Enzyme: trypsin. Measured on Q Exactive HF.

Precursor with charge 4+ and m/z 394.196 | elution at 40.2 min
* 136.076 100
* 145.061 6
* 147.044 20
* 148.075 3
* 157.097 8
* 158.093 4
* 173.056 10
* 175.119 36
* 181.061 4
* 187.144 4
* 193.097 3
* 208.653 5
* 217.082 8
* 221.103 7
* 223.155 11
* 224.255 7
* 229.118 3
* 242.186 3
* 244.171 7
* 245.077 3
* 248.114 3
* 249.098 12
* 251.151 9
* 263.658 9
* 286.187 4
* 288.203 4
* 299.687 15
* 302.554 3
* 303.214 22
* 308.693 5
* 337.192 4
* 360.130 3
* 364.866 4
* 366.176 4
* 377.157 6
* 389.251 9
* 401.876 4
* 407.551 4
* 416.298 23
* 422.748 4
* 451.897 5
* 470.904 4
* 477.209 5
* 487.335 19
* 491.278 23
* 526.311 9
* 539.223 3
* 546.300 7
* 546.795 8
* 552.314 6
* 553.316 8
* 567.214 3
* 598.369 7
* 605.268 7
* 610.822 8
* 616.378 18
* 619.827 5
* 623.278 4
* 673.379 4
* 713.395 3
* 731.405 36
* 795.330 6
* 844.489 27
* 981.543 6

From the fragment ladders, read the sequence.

The precursor ion at m/z 394.196 carries charge 4+, so its neutral mass is 1572.755 Da.

y ladder as read from the C-terminus, with water plus a proton (19.018) as the base:
y1 175.119: +156.101 = R
y2 303.214: +128.095 = K
y3 416.298: +113.084 = L/I
y4 487.335: +71.037 = A
y5 616.378: +129.043 = E
y6 731.405: +115.027 = D
y7 844.489: +113.084 = L/I
y8 981.543: +137.054 = H
From the last y ion up to MH+: 592.22 = residues left unassigned

Sequence with mass gaps: (592.22 Da)HLDEALKR. L = Leu or Ile.

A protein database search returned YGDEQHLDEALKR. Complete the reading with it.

592.22: YGDEQ, 592.213 by calculation
The peptide's calculated mass is 1572.753 Da.

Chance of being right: 99%
Explained peaks: imm Y (136.076), int(GD-CO) (145.061), y1-NH3 (158.093), int(GD) (173.056), y1 (175.119), a2 (193.097), y3(2+) (208.653), int(DE-CO) (217.082), int(HL-CO) (223.155), int(LD) (229.118), int(LK) (242.186), y4(2+) (244.171), int(DE) (245.077), int(HL) (251.151), y2-NH3 (286.187), y5-H2O(2+) (299.687), y2 (303.214), y5(2+) (308.693), int(HLD) (366.176), y3 (416.298), y7(2+) (422.748), y11(3+) (451.897), y12(3+) (470.904), y4 (487.335), y8(2+) (491.278), y9-H2O(2+) (546.300), y9-NH3(2+) (546.795), y5-H2O (598.369), y10-H2O(2+) (610.822), y5 (616.378), y10(2+) (619.827), y6-H2O (713.395), y6 (731.405), y7 (844.489), y8 (981.543)